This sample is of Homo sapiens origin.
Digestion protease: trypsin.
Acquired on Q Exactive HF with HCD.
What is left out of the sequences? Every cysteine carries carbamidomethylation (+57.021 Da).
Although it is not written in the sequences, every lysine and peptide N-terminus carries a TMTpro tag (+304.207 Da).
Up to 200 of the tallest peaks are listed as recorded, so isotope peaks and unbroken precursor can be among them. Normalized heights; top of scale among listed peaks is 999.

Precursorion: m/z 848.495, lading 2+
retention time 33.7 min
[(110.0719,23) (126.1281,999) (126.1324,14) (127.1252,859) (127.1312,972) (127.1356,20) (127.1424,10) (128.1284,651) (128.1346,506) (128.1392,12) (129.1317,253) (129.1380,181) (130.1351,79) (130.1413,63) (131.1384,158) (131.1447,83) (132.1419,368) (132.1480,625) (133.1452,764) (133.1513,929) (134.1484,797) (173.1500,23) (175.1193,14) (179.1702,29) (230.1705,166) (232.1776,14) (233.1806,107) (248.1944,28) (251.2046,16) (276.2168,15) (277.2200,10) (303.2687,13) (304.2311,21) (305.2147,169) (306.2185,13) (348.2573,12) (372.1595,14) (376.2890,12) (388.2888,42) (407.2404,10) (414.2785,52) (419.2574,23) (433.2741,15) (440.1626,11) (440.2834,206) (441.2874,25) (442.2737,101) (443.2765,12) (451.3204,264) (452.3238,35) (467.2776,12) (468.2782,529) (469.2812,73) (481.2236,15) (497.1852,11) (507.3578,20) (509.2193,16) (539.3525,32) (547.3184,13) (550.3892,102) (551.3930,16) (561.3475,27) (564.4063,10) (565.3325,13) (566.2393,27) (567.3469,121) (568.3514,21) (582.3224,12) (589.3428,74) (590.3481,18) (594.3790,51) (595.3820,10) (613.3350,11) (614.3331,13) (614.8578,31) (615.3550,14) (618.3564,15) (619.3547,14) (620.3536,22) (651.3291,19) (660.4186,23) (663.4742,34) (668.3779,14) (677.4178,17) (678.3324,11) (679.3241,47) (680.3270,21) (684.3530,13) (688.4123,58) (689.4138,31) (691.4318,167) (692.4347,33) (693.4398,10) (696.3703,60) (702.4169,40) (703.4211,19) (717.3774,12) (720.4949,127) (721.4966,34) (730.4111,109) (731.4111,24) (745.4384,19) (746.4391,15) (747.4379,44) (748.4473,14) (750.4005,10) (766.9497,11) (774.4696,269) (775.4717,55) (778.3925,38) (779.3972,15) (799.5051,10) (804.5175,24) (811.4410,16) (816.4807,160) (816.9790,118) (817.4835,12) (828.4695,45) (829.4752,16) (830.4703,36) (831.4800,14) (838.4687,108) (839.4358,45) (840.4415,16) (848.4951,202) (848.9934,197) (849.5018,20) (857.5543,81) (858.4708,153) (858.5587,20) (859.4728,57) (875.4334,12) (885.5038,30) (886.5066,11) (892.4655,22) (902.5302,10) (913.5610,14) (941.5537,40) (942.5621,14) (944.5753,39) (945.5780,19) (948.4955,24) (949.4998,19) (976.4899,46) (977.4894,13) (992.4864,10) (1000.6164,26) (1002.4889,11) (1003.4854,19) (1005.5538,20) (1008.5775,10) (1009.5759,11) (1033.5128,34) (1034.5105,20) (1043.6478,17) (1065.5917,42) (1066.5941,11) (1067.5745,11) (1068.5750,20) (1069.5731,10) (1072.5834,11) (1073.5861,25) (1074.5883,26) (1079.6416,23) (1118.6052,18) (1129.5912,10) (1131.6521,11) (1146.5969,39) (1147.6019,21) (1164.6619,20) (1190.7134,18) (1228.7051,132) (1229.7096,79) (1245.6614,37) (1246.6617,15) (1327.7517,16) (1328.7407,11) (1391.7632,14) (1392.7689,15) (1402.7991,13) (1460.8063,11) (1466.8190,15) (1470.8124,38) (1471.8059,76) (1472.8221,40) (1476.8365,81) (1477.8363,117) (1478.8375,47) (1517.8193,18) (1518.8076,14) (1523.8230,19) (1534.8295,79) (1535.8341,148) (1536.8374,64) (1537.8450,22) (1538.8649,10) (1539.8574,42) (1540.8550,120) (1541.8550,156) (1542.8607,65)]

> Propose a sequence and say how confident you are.
YPME[+14.0157]HGIVK
Assignment confidence: highly likely

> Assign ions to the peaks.
y1	451.3204
y2	550.3892
y3	663.4742
y4	720.4949
y5	857.5543
y6	1000.6164
y7	1131.6521
y8	1228.7051
y8++	614.8578
b1	468.2782
b2	565.3325
b3	696.3703
b4	839.4358
b5	976.4899
b6	1033.5128
b7	1146.5969
b8	1245.6614
b2-H2O	547.3184
b8-H2O++	614.3331
a1	440.2834
a3	668.3779
a4	811.4410
a5	948.4955
a7	1118.6052
prec++	848.4951
int PME[+14.0157]	372.1595
int HGIV	407.2404
int PME[+14.0157]H	509.2193
int PME[+14.0157]HG	566.2393
int PME[+14.0157]HGI	679.3241
immonium H	110.0719
tag ion	305.2147
reporter ion	126.1281
reporter ion	126.1324
reporter ion	127.1252
reporter ion	127.1312
reporter ion	127.1356
reporter ion	128.1284
reporter ion	128.1346
reporter ion	128.1392
reporter ion	129.1317
reporter ion	129.1380
reporter ion	130.1351
reporter ion	130.1413
reporter ion	131.1384
reporter ion	131.1447
reporter ion	132.1419
reporter ion	132.1480
reporter ion	133.1452
reporter ion	133.1513
reporter ion	134.1484
tag ion isotope	306.2185
a1 isotope	441.2874
y1 isotope	452.3238
b1 isotope	469.2812
y2 isotope	551.3930
y8++ isotope	615.3550
int PME[+14.0157]HGI isotope	680.3270
y4 isotope	721.4966
b4 isotope	840.4415
prec++ isotope	848.9934
prec++ 2nd isotope	849.5018
y5 isotope	858.5587
a5 isotope	949.4998
b5 isotope	977.4894
b6 isotope	1034.5105
b7 isotope	1147.6019
y8 isotope	1229.7096
b8 isotope	1246.6617

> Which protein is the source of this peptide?
Alpha-centractin (ACTR1A, P61163), residues 73 to 81.

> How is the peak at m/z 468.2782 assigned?
You are looking at b1 at m/z 468.2782, which corresponds to the first residue (Y), charge 1+.